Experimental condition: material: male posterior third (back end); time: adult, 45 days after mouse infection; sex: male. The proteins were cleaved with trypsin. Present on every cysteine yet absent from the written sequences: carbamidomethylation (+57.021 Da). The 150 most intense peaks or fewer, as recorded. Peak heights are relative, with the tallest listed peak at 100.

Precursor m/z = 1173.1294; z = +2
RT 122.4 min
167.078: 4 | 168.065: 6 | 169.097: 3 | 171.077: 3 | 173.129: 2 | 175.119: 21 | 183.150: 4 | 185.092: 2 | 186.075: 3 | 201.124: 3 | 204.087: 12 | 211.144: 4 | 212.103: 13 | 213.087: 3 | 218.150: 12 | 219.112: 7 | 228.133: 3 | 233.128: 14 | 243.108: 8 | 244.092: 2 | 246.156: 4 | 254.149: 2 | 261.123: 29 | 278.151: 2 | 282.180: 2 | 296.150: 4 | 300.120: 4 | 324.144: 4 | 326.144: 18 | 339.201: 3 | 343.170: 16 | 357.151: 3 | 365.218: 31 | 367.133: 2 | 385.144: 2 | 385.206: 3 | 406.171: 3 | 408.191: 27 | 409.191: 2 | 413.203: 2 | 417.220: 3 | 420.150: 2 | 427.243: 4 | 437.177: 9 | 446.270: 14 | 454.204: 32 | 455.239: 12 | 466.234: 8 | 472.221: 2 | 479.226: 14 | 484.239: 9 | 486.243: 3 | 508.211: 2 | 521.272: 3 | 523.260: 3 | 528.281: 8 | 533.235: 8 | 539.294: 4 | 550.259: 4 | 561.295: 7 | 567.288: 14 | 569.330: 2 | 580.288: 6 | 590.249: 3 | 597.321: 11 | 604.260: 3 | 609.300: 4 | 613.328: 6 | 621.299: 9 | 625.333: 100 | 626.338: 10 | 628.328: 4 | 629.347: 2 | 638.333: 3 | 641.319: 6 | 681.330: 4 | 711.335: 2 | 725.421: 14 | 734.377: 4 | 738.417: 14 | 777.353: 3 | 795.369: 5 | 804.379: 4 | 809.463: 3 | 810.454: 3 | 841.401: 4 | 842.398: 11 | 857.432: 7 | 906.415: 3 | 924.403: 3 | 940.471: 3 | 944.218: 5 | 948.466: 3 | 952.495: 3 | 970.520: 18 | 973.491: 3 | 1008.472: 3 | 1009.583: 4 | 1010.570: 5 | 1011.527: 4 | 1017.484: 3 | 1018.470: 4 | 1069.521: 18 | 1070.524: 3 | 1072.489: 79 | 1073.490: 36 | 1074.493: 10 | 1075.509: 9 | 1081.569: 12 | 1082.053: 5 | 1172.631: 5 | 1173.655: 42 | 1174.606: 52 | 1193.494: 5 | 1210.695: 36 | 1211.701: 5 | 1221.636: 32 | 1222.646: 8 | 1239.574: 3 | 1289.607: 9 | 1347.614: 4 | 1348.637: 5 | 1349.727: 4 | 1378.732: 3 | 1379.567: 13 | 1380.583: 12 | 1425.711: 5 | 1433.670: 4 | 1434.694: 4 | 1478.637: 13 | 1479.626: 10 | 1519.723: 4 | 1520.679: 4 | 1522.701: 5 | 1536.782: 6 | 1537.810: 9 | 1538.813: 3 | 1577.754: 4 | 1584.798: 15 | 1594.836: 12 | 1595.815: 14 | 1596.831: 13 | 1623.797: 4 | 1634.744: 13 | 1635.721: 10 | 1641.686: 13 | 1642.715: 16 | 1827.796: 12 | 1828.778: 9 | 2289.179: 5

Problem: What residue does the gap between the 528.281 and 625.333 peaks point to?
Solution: Delta = 97.052; match: proline (P) (residue mass 97.053).

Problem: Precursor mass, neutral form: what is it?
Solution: 2344.244 Da, found by subtracting 1.00728 from the m/z and multiplying the difference by 2.

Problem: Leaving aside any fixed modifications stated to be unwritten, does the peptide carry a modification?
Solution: No, none to report.

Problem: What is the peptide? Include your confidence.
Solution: LAPNNQIGSTKPDSLALPYFAK
Conf.: almost certain

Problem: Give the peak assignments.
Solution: 201.12: y2-NH3, 218.15: y2, 282.18: b3, 300.12: internal-PDS, 326.14: internal-PNN, 357.15: internal-NNQ, 365.22: y3, 408.19: internal-PYF, 409.19: internal-PYF isotope, 413.20: internal-PDSL, 454.20: internal-PNNQ, 479.23: internal-PYFA, 484.24: internal-PDSLA, 521.27: internal-LPYF, 528.28: y4, 567.29: internal-PNNQI, 597.32: internal-PDSLAL, 621.30: b6-NH3, 625.33: y5, 626.34: y5 isotope, 638.33: b6, 734.38: b7-NH3, 738.42: y6, 809.46: y7, 1009.58: y9, 1221.64: b12, 1222.65: b12 isotope, 1349.73: y12, 1536.78: b15, 1537.81: y14, 1538.81: y14 isotope, 1594.84: y15

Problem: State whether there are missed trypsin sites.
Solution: Zero missed sites.

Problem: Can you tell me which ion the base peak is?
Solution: The annotation at m/z 625.333 is y5, which stands for the last 5 residues (PYFAK), charge 1+.

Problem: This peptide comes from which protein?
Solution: DH domain-containing protein (A0A3Q0KQR6), residues 830 to 851; the same sequence is also encoded elsewhere (other genes: 5).

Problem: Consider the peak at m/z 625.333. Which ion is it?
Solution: The annotation at m/z 625.333 is y5, which stands for the last 5 residues (PYFAK), charge 1+.